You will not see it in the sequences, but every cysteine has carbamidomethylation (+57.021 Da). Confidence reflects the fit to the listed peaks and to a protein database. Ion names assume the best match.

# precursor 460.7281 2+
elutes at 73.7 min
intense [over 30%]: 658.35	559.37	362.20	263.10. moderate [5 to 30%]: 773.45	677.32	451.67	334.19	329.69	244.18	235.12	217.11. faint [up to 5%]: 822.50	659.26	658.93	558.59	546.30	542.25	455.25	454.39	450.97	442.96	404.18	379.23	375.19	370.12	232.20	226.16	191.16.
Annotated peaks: y2 at 244.18 | y3 at 375.19 | y5 at 559.37 | y6 at 658.35 | y6^2 at 329.69 | y7 at 773.45 | b2 at 263.10 | b3 at 362.20 | b5 at 546.30 | b6 at 677.32 | a2 at 235.12 | a3 at 334.19 | prec-H2O^2 at 451.67
Top candidate: FDVPSMPK
Confidence: 0.99
Could also be: none close
Modifications: none | Formula: C42H65N9O12S | Calculated monoisotopic mass: 919.4473 Da | Share of listed intensity explained: 90% | Backbone bonds with an ion: 5 of 7 | Observed mass: 919.442 Da | Residues whose order the peaks leave open: P4-S5, P7-K8

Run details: The biological material was derived from Prymnesium parvum. Peptides were generated by digestion with trypsin. How were the spectra acquired? On Orbitrap Fusion, using CID. Fragments were measured at unit resolution, so match them within 0.5 m/z.